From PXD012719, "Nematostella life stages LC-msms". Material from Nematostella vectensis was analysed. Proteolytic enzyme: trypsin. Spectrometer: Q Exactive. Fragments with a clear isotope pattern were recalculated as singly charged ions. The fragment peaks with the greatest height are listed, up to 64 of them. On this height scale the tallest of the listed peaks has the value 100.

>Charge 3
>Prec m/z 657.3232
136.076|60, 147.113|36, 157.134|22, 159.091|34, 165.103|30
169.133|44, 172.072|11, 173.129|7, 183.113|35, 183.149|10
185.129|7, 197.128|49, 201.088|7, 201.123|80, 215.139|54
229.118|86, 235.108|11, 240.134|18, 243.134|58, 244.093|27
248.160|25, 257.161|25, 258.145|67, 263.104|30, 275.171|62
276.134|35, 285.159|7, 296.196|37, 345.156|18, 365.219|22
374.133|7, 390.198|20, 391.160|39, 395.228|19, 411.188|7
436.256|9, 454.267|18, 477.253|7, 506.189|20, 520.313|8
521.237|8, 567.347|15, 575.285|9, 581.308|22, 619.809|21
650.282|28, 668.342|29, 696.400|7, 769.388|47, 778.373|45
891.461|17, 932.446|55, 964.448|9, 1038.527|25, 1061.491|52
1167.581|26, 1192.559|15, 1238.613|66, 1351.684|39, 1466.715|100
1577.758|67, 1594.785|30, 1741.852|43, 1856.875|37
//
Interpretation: LDFQDIAEFIKEMDQK - 0.99
Mods: none
Elemental formula: C88H136N20O29S
Monoisotopic mass: 1968.9503 Da
Error: -1.3 ppm
Matched intensity: 63%
Source protein: Agmatine deiminase (NEMVEDRAFT_v1g201408, A7RSD4)
Fragment assignments: y1 (147.113), y2 (275.171), y3 (390.198), y4 (521.237), y5 (650.282), y6 (778.373), y7 (891.461), y8 (1038.527), y9 (1167.581), y10 (1238.613), y10++ (619.809), y11 (1351.684), y12 (1466.715), y13 (1594.785), y14 (1741.852), y15 (1856.875), b2 (229.118), b8 (932.446), y2-H2O (257.161), y2-NH3 (258.145), y9-H2O++ (575.285), y13-NH3 (1577.758), b9-H2O (1061.491), a2 (201.123), internal-IA-CO (157.134), internal-IA (185.129), internal-AE (201.088), internal-DF-CO (235.108), internal-QD (244.093), internal-DF (263.104), internal-FQ (276.134), internal-DFQ (391.160), internal-DFQD (506.189)